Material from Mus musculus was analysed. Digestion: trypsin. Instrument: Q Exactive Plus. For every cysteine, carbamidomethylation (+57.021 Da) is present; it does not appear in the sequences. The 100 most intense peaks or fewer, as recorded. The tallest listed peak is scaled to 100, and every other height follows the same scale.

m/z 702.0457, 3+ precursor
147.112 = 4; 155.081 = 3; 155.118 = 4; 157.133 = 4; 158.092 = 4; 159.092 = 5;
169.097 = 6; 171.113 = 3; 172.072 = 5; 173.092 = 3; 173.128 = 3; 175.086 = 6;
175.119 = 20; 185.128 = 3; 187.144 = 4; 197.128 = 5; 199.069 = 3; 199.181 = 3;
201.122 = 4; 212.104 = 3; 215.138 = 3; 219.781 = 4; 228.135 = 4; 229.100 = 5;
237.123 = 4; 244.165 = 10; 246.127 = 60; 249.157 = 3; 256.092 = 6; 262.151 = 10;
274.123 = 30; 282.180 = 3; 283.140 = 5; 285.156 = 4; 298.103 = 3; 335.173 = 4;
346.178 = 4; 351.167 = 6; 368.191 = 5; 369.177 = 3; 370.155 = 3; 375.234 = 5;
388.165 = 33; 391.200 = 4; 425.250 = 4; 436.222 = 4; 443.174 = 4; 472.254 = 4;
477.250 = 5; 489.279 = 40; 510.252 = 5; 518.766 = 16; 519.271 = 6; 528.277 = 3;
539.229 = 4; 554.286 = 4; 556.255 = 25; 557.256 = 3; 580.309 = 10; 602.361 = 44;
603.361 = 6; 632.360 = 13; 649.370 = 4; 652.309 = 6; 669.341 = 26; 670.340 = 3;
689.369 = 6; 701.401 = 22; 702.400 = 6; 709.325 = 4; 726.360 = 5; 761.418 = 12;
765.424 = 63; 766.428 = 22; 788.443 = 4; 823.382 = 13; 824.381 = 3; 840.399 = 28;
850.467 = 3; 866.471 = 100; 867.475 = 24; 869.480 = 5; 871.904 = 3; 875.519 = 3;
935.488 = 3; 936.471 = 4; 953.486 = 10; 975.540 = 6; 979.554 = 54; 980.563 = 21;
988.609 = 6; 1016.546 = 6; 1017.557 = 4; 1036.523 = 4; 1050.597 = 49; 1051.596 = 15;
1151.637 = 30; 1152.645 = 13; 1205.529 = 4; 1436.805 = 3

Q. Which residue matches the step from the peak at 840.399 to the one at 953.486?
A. The residue matching the gap of 113.087 is leucine or isoleucine (L/I), residue mass 113.084.

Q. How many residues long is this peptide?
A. Residue count: 19.

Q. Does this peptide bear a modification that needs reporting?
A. No modification to report.

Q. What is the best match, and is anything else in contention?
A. CLNPALGNLTALTYLNLSR
ID confidence: firm

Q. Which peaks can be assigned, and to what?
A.
* 155.08 = int. TA-H2O
* 157.13 = int. AL-CO
* 158.09 = y(1)-NH3
* 169.10 = int. PA
* 171.11 = int. LG
* 172.07 = int. GN
* 173.09 = int. TA
* 173.13 = int. LS-CO
* 175.12 = y(1)
* 185.13 = int. AL
* 187.14 = int. LT-CO
* 197.13 = int. LT-H2O
* 201.12 = int. LS
* 212.10 = int. NP
* 215.14 = int. LT
* 228.14 = int. LN
* 246.13 = a(2)
* 262.15 = y(2)
* 274.12 = b(2)
* 282.18 = int. PAL
* 283.14 = int. NPA
* 285.16 = int. LGN
* 370.16 = b(3)-H2O
* 375.23 = y(3)
* 388.17 = b(3)
* 391.20 = int. YLN
* 472.25 = y(4)-NH3
* 489.28 = y(4)
* 539.23 = b(5)-NH3
* 556.26 = b(5)
* 557.26 = b(5) iso1
* 602.36 = y(5)
* 603.36 = y(5) iso1
* 652.31 = b(6)-NH3
* 669.34 = b(6)
* 670.34 = b(6) iso1
* 726.36 = b(7)
* 765.42 = y(6)
* 766.43 = y(6) iso1
* 823.38 = b(8)-NH3
* 824.38 = b(8)-NH3 iso1
* 840.40 = b(8)
* 850.47 = y(16)-NH3++
* 866.47 = y(7)
* 867.48 = y(7) iso1
* 953.49 = b(9)
* 979.55 = y(8)
* 980.56 = y(8) iso1
* 1036.52 = b(10)-H2O
* 1050.60 = y(9)
* 1051.60 = y(9) iso1
* 1151.64 = y(10)
* 1152.65 = y(10) iso1